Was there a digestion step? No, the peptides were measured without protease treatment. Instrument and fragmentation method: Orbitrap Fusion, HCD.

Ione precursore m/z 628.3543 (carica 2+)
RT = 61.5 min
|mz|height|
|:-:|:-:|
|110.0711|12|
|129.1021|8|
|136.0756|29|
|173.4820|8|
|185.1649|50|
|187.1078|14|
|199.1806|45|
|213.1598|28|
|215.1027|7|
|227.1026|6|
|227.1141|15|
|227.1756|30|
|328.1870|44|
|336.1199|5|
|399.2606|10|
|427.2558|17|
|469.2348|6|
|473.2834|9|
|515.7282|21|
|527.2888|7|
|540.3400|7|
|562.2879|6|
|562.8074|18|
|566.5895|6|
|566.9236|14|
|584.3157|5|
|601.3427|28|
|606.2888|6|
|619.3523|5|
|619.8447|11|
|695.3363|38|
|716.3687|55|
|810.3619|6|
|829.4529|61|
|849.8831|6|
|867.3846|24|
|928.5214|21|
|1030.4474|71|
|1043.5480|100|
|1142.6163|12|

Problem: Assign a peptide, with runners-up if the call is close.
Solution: IVDVIDQNRAL - almost certain

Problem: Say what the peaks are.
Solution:
185.1649  a2
187.1078  internal VD-CO
213.1598  b2
215.1027  internal VD
328.1870  b3
399.2606  a4
427.2558  b4
473.2834  y4
527.2888  b9++
540.3400  b5
562.8074  b10++
584.3157  y5-NH3
601.3427  y5
619.3523  p-H2O++
619.8447  p-NH3++
716.3687  y6
829.4529  y7
928.5214  y8
1043.5480  y9
1142.6163  y10
Looks chimeric with: LLYGDPELEHA [z=2] - y2 227.1141, b2 227.1756, b5 562.2879, y6 695.3363, y7 810.3619, y8 867.3846, y9 1030.4474